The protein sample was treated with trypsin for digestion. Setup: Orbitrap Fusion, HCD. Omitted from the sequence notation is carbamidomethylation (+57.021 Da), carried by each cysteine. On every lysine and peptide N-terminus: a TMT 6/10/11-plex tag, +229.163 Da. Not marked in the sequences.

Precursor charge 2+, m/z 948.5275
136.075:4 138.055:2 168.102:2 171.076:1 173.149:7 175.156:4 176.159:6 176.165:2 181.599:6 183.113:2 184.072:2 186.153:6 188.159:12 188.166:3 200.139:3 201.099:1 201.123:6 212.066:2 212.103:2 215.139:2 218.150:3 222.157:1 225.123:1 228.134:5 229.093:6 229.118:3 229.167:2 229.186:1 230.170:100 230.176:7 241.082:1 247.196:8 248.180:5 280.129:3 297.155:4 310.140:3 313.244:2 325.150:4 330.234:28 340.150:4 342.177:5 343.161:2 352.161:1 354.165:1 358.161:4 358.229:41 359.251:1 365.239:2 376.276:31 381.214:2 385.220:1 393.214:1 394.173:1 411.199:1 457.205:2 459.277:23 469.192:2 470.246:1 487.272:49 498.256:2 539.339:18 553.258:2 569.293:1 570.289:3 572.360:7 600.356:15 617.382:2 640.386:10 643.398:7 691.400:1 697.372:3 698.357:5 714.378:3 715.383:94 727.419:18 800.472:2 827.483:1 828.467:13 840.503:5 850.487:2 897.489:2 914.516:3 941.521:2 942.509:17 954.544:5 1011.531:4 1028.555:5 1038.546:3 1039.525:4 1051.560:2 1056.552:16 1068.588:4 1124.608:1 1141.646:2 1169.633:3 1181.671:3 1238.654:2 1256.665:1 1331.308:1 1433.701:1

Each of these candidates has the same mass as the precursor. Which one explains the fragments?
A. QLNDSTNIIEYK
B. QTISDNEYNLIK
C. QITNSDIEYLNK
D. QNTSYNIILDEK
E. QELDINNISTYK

It is E, QELDINNISTYK. In terms of matched b and y ions, the counts are 3 for A, 4 for B, 3 for C, 2 for D and 17 for E.

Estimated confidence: high
Peak identities: 376.276 y1 | 539.339 y2 | 640.386 y3 | 727.419 y4 | 840.503 y5 | 954.544 y6 | 1068.588 y7 | 1181.671 y8 | 358.229 b1 | 487.272 b2 | 600.356 b3 | 715.383 b4 | 828.467 b5 | 942.509 b6 | 1056.552 b7 | 1169.633 b8 | 1256.665 b9 | 359.251 y1-NH3 | 1051.560 y7-NH3 | 470.246 b2-NH3 | 697.372 b4-H2O | 698.357 b4-NH3 | 1038.546 b7-H2O | 1039.525 b7-NH3 | 1238.654 b9-H2O | 330.234 a1 | 459.277 a2 | 572.360 a3 | 800.472 a5 | 914.516 a6 | 1028.555 a7 | 1141.646 a8 | 183.113 int(IS-H2O) | 200.139 int(IN-CO) | 201.099 int(NN-CO) | 201.123 int(IS) | 228.134 int(IN) | 229.093 int(NN) | 229.118 int(LD) | 340.150 int(ELD-H2O) | 342.177 int(INN) | 343.161 int(DIN) | 358.161 int(ELD) | 457.205 int(DINN) | 136.075 imm Y | 230.170 cleaved tag